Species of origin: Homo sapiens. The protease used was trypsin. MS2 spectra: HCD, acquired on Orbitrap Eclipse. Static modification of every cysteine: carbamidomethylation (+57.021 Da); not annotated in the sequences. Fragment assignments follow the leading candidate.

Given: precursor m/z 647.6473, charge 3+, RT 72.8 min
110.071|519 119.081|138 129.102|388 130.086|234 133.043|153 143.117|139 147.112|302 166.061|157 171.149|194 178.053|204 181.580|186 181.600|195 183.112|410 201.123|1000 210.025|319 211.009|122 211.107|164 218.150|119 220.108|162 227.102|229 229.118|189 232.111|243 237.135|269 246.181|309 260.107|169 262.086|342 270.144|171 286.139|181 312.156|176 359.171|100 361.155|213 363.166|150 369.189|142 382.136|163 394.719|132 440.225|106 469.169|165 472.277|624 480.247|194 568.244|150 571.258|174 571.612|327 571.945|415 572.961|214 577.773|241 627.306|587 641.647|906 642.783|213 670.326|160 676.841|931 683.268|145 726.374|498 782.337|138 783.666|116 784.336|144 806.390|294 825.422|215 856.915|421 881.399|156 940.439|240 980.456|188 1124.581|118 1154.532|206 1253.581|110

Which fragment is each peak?
y1: 147.112
y2: 246.181
y4: 472.277
y8: 940.439
y10: 1154.532
y10^2: 577.773
y11^2: 627.306
y12^2: 676.841
y13^2: 726.374
y14^2: 806.390
y15^2: 856.915
y15^3: 571.612
b2: 229.118
y1-H2O: 129.102
y1-NH3: 130.086
b2-H2O: 211.107
b3-H2O: 312.156
b5-H2O: 571.258
b6-H2O: 670.326
a2: 201.123
parent-H2O^3: 641.647
internal PE: 227.102
internal CV-CO: 232.111
internal CV: 260.107
internal TC: 262.086
internal VTC: 361.155
internal HED: 382.136
internal SHED: 469.169
imm. H: 110.071
imm. C(cam): 133.043
y15^3+i: 571.945

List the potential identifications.
- EVTCVVVDVSHEDPEVK (very high)